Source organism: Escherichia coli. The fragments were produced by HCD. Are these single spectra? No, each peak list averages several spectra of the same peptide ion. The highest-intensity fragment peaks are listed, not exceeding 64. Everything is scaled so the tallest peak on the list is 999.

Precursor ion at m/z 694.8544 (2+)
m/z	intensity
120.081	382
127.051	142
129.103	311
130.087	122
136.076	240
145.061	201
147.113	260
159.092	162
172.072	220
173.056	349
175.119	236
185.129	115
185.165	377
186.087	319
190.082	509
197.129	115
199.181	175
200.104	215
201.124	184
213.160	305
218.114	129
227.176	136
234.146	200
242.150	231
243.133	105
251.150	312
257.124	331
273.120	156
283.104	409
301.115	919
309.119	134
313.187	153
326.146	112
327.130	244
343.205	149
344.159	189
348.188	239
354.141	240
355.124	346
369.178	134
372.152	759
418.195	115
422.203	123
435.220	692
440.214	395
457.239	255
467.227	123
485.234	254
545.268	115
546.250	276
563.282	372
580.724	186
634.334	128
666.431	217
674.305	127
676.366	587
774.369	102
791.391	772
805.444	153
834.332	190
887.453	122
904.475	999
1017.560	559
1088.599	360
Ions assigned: 147.113 y1 +K | 234.146 y2 +S | 348.188 y3 +N | 435.220 y4 +S | 563.282 y5 +Q | 676.366 y6 +L | 791.391 y7 +D | 904.475 y8 +L | 1017.560 y9 +L | 1088.599 y10 +A | 173.056 b2 +N[Deamidated]G | 301.115 b3 +Q | 372.152 b4 +A | 485.234 b5 +L | 129.103 y1-H2O | 130.087 y1-NH3 | 418.195 y4-NH3 | 545.268 y5-H2O | 546.250 y5-NH3 | 774.369 y7-NH3 | 887.453 y8-NH3 | 283.104 b3-H2O | 354.141 b4-H2O | 355.124 b4-NH3 | 467.227 b5-H2O | 145.061 a2 | 273.120 a3 | 344.159 a4 | 457.239 a5 | 185.129 int(AL) | 186.087 int(GQ) | 199.181 int(LL-CO) | 200.104 int(QA) | 227.176 int(LL) | 242.150 int(LQ) | 257.124 int(GQA) | 313.187 int(QAL)
Interpretation: N[Deamidated]GQALLDLQSNSK, 0.99
Chemical formula: C57H97N17O23
Calculated mass: 1387.6943 Da
Intensity explained: 68%
Organism: Escherichia coli